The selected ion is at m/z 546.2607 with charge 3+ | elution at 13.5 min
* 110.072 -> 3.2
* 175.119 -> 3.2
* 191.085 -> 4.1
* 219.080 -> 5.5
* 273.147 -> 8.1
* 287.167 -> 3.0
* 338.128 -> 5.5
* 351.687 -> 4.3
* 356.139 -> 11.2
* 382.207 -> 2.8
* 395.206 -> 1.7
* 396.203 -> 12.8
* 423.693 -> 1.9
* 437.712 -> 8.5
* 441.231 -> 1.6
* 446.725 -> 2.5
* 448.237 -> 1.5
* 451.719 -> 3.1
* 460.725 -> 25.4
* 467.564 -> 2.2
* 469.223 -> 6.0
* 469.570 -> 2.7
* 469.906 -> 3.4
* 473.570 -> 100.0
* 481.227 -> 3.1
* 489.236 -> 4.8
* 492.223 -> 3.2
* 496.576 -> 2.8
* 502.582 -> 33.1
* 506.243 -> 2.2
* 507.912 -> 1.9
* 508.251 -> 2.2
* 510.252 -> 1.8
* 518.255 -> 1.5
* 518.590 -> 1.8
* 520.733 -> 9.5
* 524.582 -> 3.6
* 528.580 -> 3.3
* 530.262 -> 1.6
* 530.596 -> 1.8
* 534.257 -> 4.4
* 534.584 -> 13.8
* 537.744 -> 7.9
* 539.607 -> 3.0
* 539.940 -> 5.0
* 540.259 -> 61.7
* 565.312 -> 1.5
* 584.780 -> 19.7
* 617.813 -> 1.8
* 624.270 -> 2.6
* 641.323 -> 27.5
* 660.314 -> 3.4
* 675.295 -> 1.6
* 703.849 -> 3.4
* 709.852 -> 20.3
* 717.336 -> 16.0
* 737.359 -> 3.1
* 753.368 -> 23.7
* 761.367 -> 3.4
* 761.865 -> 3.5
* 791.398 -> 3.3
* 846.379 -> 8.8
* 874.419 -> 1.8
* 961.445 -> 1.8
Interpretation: MSHIKGHEGDPC(+57.02)LR (99%)
Modifications: carbamidomethylation on C12; Bond coverage: 13 of 13; Observed mass: 1635.760 Da; Residues the ladder does not order: none
Matched peaks:
* 110.072 -> 3.2 <immonium H>
* 175.119 -> 3.2 <y1>
* 191.085 -> 4.1 <a2>
* 219.080 -> 5.5 <b2>
* 273.147 -> 8.1 <y4++>
* 287.167 -> 3.0 <unassigned>
* 338.128 -> 5.5 <b3-H2O>
* 351.687 -> 4.3 <unassigned>
* 356.139 -> 11.2 <b3>
* 382.207 -> 2.8 <unassigned>
* 395.206 -> 1.7 <unassigned>
* 396.203 -> 12.8 <b7++>
* 423.693 -> 1.9 <y7++>
* 437.712 -> 8.5 <unassigned>
* 441.231 -> 1.6 <a4>
* 446.725 -> 2.5 <unassigned>
* 448.237 -> 1.5 <y3>
* 451.719 -> 3.1 <b8-H2O++>
* 460.725 -> 25.4 <b8++>
* 467.564 -> 2.2 <unassigned>
* 469.223 -> 6.0 <b4>
* 469.570 -> 2.7 <unassigned>
* 469.906 -> 3.4 <unassigned>
* 473.570 -> 100.0 <y12+++>
* 481.227 -> 3.1 <unassigned>
* 489.236 -> 4.8 <b9++>
* 492.223 -> 3.2 <y8++>
* 496.576 -> 2.8 <unassigned>
* 502.582 -> 33.1 <y13+++>
* 506.243 -> 2.2 <unassigned>
* 507.912 -> 1.9 <unassigned>
* 508.251 -> 2.2 <unassigned>
* 510.252 -> 1.8 <unassigned>
* 518.255 -> 1.5 <unassigned>
* 518.590 -> 1.8 <unassigned>
* 520.733 -> 9.5 <y9++>
* 524.582 -> 3.6 <unassigned>
* 528.580 -> 3.3 <unassigned>
* 530.262 -> 1.6 <unassigned>
* 530.596 -> 1.8 <unassigned>
* 534.257 -> 4.4 <unassigned>
* 534.584 -> 13.8 <unassigned>
* 537.744 -> 7.9 <b10-H2O++>
* 539.607 -> 3.0 <unassigned>
* 539.940 -> 5.0 <unassigned>
* 540.259 -> 61.7 <p-H2O+++>
* 565.312 -> 1.5 <unassigned>
* 584.780 -> 19.7 <y10++>
* 617.813 -> 1.8 <unassigned>
* 624.270 -> 2.6 <unassigned>
* 641.323 -> 27.5 <y11++>
* 660.314 -> 3.4 <y5>
* 675.295 -> 1.6 <b12++>
* 703.849 -> 3.4 <unassigned>
* 709.852 -> 20.3 <y12++>
* 717.336 -> 16.0 <y6>
* 737.359 -> 3.1 <unassigned>
* 753.368 -> 23.7 <y13++>
* 761.367 -> 3.4 <unassigned>
* 761.865 -> 3.5 <unassigned>
* 791.398 -> 3.3 <b7>
* 846.379 -> 8.8 <y7>
* 874.419 -> 1.8 <unassigned>
* 961.445 -> 1.8 <unassigned>

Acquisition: Sample conditions: run type: standard. The spectra were recorded with HCD fragmentation. The peptides are synthetic standards.